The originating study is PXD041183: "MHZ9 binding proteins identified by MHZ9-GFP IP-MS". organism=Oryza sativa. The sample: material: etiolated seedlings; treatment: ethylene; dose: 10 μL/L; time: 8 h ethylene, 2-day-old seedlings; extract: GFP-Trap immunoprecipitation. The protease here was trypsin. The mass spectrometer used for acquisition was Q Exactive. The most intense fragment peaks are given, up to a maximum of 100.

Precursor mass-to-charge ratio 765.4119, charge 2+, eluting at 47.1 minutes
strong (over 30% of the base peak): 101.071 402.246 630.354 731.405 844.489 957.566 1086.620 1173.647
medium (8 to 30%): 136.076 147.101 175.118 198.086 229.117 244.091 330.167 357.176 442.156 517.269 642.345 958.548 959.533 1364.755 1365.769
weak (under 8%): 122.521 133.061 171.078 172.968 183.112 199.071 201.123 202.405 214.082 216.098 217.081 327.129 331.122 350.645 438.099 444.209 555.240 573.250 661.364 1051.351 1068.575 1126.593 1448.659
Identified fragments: 175.118 = y1 +R | 402.246 = y3 +NI | 517.269 = y4 +D | 630.354 = y5 +L | 731.405 = y6 +T | 844.489 = y7 +L | 957.566 = y8 +I | 1086.620 = y9 +E | 1173.647 = y10 +S | 229.117 = b2 +ID | 357.176 = b3 +Q | 444.209 = b4 +S | 573.250 = b5 +E | 642.345 = y11-H2O(2+) | 555.240 = b5-H2O | 201.123 = a2 | 198.086 = int(QS-H2O) | 199.071 = int(SE-H2O) | 216.098 = int(QS) | 217.081 = int(SE) | 244.091 = int(DQ) | 330.167 = int(SEI) | 331.122 = int(DQS) | 101.071 = imm. Q
Top candidate: IDQSEILTLDNIR (99%)
Modified residues: none
Molecular formula: C65H112N18O24
Precursor error: -0.3 ppm
Bonds covered: 10 of 12
From protein: Chorismate mutase (Os01g0764400, Q5JN19)
Precursor neutral mass: 1528.809 Da
Stretches of unproven order: I1-D2, N11-I12